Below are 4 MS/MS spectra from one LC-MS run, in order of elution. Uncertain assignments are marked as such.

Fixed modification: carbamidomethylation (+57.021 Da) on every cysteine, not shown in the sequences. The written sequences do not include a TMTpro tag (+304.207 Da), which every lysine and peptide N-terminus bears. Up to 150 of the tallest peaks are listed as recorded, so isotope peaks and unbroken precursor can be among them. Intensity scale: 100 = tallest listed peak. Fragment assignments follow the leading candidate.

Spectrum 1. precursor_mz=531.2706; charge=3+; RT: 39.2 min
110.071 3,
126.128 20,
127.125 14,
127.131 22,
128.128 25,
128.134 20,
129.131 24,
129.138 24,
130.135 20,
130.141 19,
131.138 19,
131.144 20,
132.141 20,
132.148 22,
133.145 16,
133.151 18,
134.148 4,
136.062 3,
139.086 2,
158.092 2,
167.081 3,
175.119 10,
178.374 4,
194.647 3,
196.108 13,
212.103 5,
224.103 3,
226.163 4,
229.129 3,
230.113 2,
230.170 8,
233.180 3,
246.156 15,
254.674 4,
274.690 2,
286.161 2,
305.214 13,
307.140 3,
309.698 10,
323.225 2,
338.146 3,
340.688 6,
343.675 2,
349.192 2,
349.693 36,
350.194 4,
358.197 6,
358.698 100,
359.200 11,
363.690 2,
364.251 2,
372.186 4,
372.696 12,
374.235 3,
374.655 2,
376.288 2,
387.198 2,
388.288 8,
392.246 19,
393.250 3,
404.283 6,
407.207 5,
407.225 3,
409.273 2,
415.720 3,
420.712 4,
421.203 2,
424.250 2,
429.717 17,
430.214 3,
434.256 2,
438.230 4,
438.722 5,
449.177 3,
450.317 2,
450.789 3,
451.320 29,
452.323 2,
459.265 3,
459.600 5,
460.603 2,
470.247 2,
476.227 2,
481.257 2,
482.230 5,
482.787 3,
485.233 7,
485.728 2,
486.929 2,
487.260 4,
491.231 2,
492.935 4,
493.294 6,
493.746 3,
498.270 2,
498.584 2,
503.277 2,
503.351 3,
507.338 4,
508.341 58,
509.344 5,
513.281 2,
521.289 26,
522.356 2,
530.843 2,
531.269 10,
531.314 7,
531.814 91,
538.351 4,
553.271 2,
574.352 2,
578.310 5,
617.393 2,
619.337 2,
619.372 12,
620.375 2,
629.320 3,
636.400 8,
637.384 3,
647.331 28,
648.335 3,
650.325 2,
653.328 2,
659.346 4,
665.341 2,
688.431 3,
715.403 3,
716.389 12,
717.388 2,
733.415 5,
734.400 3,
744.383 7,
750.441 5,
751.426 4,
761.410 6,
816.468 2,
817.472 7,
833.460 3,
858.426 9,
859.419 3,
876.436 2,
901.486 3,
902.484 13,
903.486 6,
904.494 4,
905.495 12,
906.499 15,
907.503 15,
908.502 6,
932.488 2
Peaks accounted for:
tag reporter: 126.128
tag reporter: 127.125
tag reporter: 127.131
tag reporter: 128.128
tag reporter: 128.134
tag reporter: 129.131
tag reporter: 129.138
tag reporter: 130.135
tag reporter: 130.141
tag reporter: 131.138
tag reporter: 131.144
tag reporter: 132.141
tag reporter: 132.148
tag reporter: 133.145
tag reporter: 133.151
tag reporter: 134.148
y1++: 226.163
y2++: 254.674
cleaved tag: 305.214
a1+: 364.251
b1+: 392.246
b1+ isotope: 393.250
y5++: 424.250
y1+: 451.320
y1+ isotope: 452.323
a2+: 493.294
b2-H2O+: 503.277
y2+: 508.341
y2+ isotope: 509.344
b2+: 521.289
p+++: 531.269
b3+: 578.310
y3-NH3+: 619.372
y3-NH3+ isotope: 620.375
y3+: 636.400
b4-H3PO4+: 647.331
b4-H3PO4+ isotope: 648.335
y4-NH3+: 733.415
b5-H3PO4+: 744.383
y4+: 750.441
b6-H3PO4+: 858.426
Peptide candidates:
1. SEGS(ph)PNQGK | 99%
Modifications: phosphorylation on S4 | Calculated monoisotopic mass: 1590.7900 Da | Precursor error: -0.0 ppm | Bonds covered: 8 of 8 | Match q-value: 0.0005

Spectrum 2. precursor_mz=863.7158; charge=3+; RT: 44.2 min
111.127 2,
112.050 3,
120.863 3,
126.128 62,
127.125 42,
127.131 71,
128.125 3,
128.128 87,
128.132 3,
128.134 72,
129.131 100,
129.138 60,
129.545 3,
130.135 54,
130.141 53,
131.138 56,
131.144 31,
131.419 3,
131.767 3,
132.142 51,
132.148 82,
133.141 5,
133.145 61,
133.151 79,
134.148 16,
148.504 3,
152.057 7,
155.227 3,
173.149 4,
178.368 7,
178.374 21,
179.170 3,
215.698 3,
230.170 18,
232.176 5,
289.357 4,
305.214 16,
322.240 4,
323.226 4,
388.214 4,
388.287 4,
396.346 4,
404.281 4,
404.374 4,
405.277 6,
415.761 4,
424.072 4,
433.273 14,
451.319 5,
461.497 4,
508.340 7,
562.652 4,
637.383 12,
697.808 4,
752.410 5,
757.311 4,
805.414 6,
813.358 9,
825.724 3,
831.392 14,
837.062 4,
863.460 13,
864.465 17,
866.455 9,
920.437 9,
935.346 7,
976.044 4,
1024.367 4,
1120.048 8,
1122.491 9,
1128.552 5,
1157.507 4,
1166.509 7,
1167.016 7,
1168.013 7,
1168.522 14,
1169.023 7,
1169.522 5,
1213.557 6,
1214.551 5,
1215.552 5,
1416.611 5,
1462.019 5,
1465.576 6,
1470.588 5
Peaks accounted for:
tag reporter: 126.128
tag reporter: 127.125
tag reporter: 127.131
tag reporter: 128.125
tag reporter: 128.128
tag reporter: 128.132
tag reporter: 128.134
tag reporter: 129.131
tag reporter: 129.138
tag reporter: 130.135
tag reporter: 130.141
tag reporter: 131.138
tag reporter: 131.144
tag reporter: 132.142
tag reporter: 132.148
tag reporter: 133.141
tag reporter: 133.145
tag reporter: 133.151
tag reporter: 134.148
cleaved tag: 305.214
a1+: 405.277
b1+: 433.273
y1+: 451.319
y2+: 508.340
y3+: 637.383
y4+: 752.410
b5+: 805.414
b12-H3PO4++: 813.358
y5+: 866.455
b6+: 920.437
b8+: 1122.491
y8-H3PO4+: 1213.557
y8-H3PO4+ isotope: 1214.551
y8-H3PO4+ 2nd isotope: 1215.552
Peptide candidates:
1. QNGSNDSDRYS(ph)DNDEGK | 80%
2. QNGSNDS(ph)DRYSDNDEGK | 15%
The site of the modification is ambiguous.

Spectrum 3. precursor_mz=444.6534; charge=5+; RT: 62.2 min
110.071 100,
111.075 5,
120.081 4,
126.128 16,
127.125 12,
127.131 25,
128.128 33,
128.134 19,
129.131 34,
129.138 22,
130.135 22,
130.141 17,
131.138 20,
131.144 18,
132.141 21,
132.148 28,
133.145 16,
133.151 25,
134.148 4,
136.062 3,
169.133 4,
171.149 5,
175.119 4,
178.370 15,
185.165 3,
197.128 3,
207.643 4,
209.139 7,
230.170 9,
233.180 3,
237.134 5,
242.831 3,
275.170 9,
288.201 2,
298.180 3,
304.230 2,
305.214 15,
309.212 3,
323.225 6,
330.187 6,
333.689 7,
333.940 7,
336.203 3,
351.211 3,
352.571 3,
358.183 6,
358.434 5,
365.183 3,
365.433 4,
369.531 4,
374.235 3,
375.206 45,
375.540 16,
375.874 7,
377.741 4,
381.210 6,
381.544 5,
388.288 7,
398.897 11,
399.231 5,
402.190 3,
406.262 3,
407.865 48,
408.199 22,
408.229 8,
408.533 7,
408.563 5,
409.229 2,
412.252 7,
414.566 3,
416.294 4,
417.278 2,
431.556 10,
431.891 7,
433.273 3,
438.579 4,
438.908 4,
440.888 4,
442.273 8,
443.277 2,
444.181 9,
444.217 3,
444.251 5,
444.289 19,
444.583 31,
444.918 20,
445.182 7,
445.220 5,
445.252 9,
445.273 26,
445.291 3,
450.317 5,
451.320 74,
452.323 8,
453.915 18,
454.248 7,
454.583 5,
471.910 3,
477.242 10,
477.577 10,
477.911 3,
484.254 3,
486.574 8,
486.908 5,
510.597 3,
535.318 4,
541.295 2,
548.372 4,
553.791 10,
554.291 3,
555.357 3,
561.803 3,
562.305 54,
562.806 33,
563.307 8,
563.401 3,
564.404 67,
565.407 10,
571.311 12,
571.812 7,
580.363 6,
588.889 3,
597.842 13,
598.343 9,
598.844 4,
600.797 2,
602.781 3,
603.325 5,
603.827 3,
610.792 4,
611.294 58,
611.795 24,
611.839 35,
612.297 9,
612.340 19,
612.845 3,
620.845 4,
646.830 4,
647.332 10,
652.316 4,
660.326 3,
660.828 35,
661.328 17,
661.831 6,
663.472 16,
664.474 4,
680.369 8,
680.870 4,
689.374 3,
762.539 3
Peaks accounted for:
immonium H: 110.071
immonium H isotope: 111.075
tag reporter: 126.128
tag reporter: 127.125
tag reporter: 127.131
tag reporter: 128.128
tag reporter: 128.134
tag reporter: 129.131
tag reporter: 129.138
tag reporter: 130.135
tag reporter: 130.141
tag reporter: 131.138
tag reporter: 131.144
tag reporter: 132.141
tag reporter: 132.148
tag reporter: 133.145
tag reporter: 133.151
tag reporter: 134.148
internal-VH-CO: 209.139
internal-VH: 237.134
cleaved tag: 305.214
b2++: 309.212
internal-VHV: 336.203
b3++: 377.741
b7+++: 407.865
b7+++ isotope: 408.199
b7+++ 2nd isotope: 408.533
b4-H3PO4++: 412.252
b8+++: 440.888
y1+: 451.320
y1+ isotope: 452.323
b9+++: 486.574
b9+++ isotope: 486.908
b7-H3PO4++: 562.305
b7-H3PO4++ isotope: 562.806
b7-H3PO4++ 2nd isotope: 563.307
y2+: 564.404
y2+ isotope: 565.407
b7-NH3++: 602.781
b7++: 611.294
b7++ isotope: 611.795
b8-H3PO4++: 611.839
b7++ 2nd isotope: 612.297
b8-H3PO4++ isotope: 612.340
b8-H3PO4++ 2nd isotope: 612.845
b8-NH3++: 652.316
b8++: 660.828
b8++ isotope: 661.328
b8++ 2nd isotope: 661.831
y3+: 663.472
y3+ isotope: 664.474
b9-H3PO4++: 680.369
b9-H3PO4++ isotope: 680.870
y4+: 762.539
Peptide candidates:
1. RRHS(ph)GQDVHVVLK | 99%
Modifications: phosphorylation on S4 | Calculated monoisotopic mass: 2218.2345 Da | Precursor error: -1.8 ppm | Bonds covered: 8 of 12 | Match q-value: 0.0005

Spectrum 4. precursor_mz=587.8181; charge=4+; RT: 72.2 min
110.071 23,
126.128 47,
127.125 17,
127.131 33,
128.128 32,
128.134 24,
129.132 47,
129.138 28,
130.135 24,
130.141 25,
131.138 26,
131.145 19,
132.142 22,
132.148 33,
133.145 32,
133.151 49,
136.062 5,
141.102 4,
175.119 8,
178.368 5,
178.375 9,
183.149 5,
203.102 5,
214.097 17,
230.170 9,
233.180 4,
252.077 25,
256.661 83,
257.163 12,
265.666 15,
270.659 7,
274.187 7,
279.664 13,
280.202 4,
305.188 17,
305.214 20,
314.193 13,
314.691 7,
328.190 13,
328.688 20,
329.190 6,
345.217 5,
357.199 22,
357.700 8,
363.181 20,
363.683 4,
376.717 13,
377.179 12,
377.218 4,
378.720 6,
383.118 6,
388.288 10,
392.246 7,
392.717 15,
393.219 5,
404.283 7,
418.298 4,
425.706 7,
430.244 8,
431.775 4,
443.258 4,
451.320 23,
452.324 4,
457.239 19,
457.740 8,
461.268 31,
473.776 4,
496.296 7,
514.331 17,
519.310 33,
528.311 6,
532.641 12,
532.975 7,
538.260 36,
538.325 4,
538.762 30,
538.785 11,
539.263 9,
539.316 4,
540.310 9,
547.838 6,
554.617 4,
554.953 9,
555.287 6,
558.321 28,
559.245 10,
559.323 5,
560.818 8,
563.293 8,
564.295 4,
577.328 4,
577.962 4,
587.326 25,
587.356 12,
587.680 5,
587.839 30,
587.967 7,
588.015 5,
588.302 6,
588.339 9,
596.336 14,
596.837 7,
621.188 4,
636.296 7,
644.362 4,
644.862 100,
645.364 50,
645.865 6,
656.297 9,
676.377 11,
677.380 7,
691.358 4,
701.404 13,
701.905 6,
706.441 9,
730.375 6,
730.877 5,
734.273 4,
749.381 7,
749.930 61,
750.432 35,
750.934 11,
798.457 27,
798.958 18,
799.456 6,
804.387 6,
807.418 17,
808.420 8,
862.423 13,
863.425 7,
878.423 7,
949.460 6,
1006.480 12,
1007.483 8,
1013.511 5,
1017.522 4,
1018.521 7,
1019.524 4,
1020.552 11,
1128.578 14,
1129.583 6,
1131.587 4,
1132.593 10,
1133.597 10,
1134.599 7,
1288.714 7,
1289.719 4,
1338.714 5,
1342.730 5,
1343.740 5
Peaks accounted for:
tag reporter: 126.128
tag reporter: 127.125
tag reporter: 127.131
tag reporter: 128.128
tag reporter: 128.134
tag reporter: 129.132
tag reporter: 129.138
tag reporter: 130.135
tag reporter: 130.141
tag reporter: 131.138
tag reporter: 131.145
tag reporter: 132.142
tag reporter: 132.148
tag reporter: 133.145
tag reporter: 133.151
cleaved tag: 305.214
b1+: 392.246
y9+++: 430.244
y5++: 431.775
y1+: 451.320
y1+ isotope: 452.324
b2-H3PO4+: 461.268
y6++: 496.296
y12+++: 532.641
y12+++ isotope: 532.975
b3-H3PO4+: 558.321
b2+: 559.245
b3-H3PO4+ isotope: 559.323
y7++: 560.818
y8++: 596.336
y8++ isotope: 596.837
y9++: 644.862
y9++ isotope: 645.364
y9++ 2nd isotope: 645.865
b3+: 656.297
y10++: 701.404
y10++ isotope: 701.905
y4+: 706.441
y11++: 749.930
y11++ isotope: 750.432
y11++ 2nd isotope: 750.934
y12++: 798.457
y12++ isotope: 798.958
y12++ 2nd isotope: 799.456
y9+: 1288.714
y9+ isotope: 1289.719
Peptide candidates:
1. SS(ph)PPPPLPAEERPGTK | 98%
Modifications: phosphorylation on S2 | Calculated monoisotopic mass: 2347.2434 Da | Precursor error: -0.0 ppm | Bonds covered: 13 of 15 | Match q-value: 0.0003

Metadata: organism=Mus musculus. Mouse pancreas tissue from a KRAS G12D PanIN model was analysed to study the role of BCKDK and BCKDH complex loss in pancreatic neoplasia. Phosphopeptides were enriched and quantified with TMT 16-plex labelling. Pancreas ground under liquid nitrogen, lysed with SDC, S-trap tryptic digestion, TMTpro 16-plex labelling, Fe-NTA phosphopeptide enrichment, nanoLC Orbitrap Fusion Lumos with FAIMS, DDA hrMS2. Sample conditions: material: pancreas tissue; extract: phosphopeptide enrichment (Fe-NTA). Enzyme: trypsin. Instrument: Orbitrap Fusion Lumos, HCD.